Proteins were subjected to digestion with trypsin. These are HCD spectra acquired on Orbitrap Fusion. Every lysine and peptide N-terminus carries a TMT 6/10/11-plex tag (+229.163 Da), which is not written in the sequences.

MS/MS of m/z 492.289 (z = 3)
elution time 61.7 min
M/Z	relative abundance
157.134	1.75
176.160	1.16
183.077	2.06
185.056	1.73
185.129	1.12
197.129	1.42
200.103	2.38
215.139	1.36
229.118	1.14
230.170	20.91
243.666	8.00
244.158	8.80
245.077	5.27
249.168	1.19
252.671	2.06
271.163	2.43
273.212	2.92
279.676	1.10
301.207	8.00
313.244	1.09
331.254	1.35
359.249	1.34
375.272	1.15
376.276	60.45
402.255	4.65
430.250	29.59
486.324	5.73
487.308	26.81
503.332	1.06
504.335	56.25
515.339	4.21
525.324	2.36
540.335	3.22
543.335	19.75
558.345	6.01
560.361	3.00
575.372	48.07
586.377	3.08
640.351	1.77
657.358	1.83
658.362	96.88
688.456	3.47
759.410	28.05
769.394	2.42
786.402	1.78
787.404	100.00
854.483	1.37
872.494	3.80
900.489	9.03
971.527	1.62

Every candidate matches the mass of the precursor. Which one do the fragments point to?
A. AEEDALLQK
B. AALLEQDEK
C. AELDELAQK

C; AELDELAQK.

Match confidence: very strong
Fragment ions:
y1	376.276
y2	504.335
y2 2+	252.671
y3	575.372
y4	688.456
b1	301.207
b2	430.250
b3	543.335
b4	658.362
b5	787.404
b6	900.489
b7	971.527
y1-NH3	359.249
y2-H2O	486.324
y2-NH3	487.308
y2-NH3 2+	244.158
y3-NH3	558.345
y3-NH3 2+	279.676
b3-H2O	525.324
b4-H2O	640.351
b5-H2O	769.394
a1	273.212
a2	402.255
a3	515.339
a5	759.410
a6	872.494
int(LA-CO)	157.134
int(LA)	185.129
int(AQ)	200.103
int(LD)	229.118
int(DE)	245.077
cleaved tag	230.170